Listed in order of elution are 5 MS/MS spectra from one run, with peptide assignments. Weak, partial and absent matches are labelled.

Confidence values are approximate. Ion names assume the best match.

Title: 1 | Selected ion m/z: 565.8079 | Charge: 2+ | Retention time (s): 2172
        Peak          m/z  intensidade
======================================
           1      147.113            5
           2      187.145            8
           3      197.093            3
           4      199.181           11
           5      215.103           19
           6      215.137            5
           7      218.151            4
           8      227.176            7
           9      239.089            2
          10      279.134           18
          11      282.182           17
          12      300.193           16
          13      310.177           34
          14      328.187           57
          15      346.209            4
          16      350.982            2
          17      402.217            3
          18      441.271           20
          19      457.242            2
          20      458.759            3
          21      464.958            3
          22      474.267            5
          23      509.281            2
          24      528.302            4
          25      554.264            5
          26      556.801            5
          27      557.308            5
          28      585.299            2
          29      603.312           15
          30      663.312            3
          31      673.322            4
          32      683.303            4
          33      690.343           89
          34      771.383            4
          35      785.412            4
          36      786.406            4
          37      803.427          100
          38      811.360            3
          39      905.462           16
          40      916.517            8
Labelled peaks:
- 147.113: y_1
- 218.151: y_2
- 346.209: y_3
- 474.267: y_4
- 603.312: y_5
- 690.343: y_6
- 803.427: y_7
- 402.217: y_7++
- 916.517: y_8
- 458.759: y_8++
- 509.281: y_9++
- 215.103: b_2
- 328.187: b_3
- 441.271: b_4
- 528.302: b_5
- 785.412: b_7
- 457.242: y_4-NH3
- 585.299: y_5-H2O
- 673.322: y_6-NH3
- 786.406: y_7-NH3
- 197.093: b_2-H2O
- 310.177: b_3-H2O
- 300.193: a_3
- 556.801: p-H2O++
- 187.145: internal TI-CO
- 199.181: internal II-CO
- 215.137: internal TI
- 227.176: internal II
- 557.308: p-H2O++ M+1
Candidates, best first: {"(ac)-ATIISEQQAK": "99%"}

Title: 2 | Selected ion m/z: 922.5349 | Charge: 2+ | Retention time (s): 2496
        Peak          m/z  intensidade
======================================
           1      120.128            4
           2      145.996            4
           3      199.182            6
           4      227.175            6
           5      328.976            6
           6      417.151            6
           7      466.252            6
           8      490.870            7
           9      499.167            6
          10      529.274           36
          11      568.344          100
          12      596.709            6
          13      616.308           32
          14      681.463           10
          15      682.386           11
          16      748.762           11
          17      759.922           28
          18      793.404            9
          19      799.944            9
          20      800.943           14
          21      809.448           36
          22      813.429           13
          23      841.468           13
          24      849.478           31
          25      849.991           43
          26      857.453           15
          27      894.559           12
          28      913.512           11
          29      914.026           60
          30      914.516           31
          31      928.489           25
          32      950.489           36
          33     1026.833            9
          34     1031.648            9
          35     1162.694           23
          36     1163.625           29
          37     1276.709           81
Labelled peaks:
- 568.344: y_5
- 682.386: y_6
- 813.429: y_7
- 950.489: y_8
- 759.922: y_14++
- 809.448: y_15++
- 227.175: b_2
- 681.463: b_7
- 1031.648: b_10
- 1276.709: b_12
- 799.944: b_15++
- 849.478: b_16++
- 800.943: y_15-NH3++
- 199.182: a_2
- 914.026: p-NH3++
Candidates, best first: {"LLVGGKLNVHMNPPQVK": "99%"}

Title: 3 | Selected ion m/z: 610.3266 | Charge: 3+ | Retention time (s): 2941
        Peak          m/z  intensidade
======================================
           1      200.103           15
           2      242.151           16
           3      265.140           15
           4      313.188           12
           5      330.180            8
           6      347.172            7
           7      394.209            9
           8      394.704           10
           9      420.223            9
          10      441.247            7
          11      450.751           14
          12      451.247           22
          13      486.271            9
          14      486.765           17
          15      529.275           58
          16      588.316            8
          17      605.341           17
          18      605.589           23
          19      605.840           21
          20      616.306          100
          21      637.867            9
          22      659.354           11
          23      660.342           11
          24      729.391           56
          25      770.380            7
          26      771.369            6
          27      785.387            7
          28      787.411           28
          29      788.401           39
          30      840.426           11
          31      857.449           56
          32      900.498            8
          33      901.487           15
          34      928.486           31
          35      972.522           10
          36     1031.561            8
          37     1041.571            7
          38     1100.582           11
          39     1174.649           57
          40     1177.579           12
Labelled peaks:
- 529.275: y_4
- 265.140: y_4++
- 616.306: y_5
- 729.391: y_6
- 857.449: y_7
- 928.486: y_8
- 1041.571: y_9
- 242.151: b_2
- 313.188: b_3
- 441.247: b_4
- 588.316: b_5
- 659.354: b_6
- 788.401: b_7
- 901.487: b_8
- 972.522: b_9
- 1100.582: b_10
- 840.426: y_7-NH3
- 420.223: y_7-H2O++
- 770.380: b_7-H2O
- 771.369: b_7-NH3
- 200.103: internal QA
- 347.172: internal AQF
Candidates, best first: {"IQAQFAQ(deam)LAQLSPQER": "70%", "IQAQFAQLAQLSPQER with an M+1 precursor": "30%"}

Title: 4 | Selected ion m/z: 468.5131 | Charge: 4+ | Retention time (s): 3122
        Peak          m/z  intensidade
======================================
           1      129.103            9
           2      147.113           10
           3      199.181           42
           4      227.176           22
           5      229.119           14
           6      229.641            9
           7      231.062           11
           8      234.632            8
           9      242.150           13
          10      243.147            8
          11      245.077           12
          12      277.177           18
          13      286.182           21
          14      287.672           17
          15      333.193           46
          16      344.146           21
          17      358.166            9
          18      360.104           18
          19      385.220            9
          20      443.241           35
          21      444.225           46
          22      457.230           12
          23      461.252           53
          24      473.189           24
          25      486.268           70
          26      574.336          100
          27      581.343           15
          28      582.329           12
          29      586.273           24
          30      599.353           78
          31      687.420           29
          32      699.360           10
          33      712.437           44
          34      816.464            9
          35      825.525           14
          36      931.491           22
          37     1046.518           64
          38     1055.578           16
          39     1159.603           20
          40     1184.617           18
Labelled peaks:
- 147.113: y_1
- 333.193: y_2
- 461.252: y_3
- 574.336: y_4
- 287.672: y_4++
- 687.420: y_5
- 816.464: y_6
- 931.491: y_7
- 1046.518: y_8
- 1159.603: y_9
- 385.220: b_3
- 486.268: b_4
- 599.353: b_5
- 712.437: b_6
- 825.525: b_7
- 1055.578: b_9
- 1184.617: b_10
- 129.103: y_1-H2O
- 443.241: y_3-H2O
- 444.225: y_3-NH3
- 234.632: b_4-H2O++
- 581.343: b_5-H2O
- 582.329: b_5-NH3
- 199.181: internal II-CO
- 227.176: internal II
- 229.119: internal LD
- 231.062: internal DD
- 242.150: internal IQ
- 245.077: internal DE
- 344.146: internal LDD
- 360.104: internal DDE
- 457.230: internal ILDD
- 473.189: internal LDDE
Candidates, best first: {"KQQTIILDDELIQWK": "99%"}

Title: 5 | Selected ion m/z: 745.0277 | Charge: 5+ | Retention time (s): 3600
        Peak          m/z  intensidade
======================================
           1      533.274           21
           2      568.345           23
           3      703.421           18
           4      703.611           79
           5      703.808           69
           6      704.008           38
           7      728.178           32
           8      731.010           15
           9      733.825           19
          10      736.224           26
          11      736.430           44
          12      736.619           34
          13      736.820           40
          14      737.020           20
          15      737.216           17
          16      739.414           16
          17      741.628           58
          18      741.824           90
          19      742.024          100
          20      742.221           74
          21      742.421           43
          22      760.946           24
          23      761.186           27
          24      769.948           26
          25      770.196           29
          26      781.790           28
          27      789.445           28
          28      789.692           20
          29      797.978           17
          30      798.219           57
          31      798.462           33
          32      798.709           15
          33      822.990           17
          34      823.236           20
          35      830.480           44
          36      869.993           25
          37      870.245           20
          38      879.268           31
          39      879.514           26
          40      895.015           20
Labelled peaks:
- 568.345: y_5
- 830.480: y_23+++
- 533.274: b_5
- 741.628: p-NH3^5
- 741.824: p-NH3^5 M+1
- 742.024: p-NH3^5 M+2
- 742.221: p-NH3^5 M+3
Candidates, best first: {"(pyro)-QPPQVLKTQTKFAATVRLLVGGKLNVHMNPPQVK": "60%"}

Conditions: Sample species: Homo sapiens. Enzymatic digestion was performed using trypsin. The fragments were produced by HCD.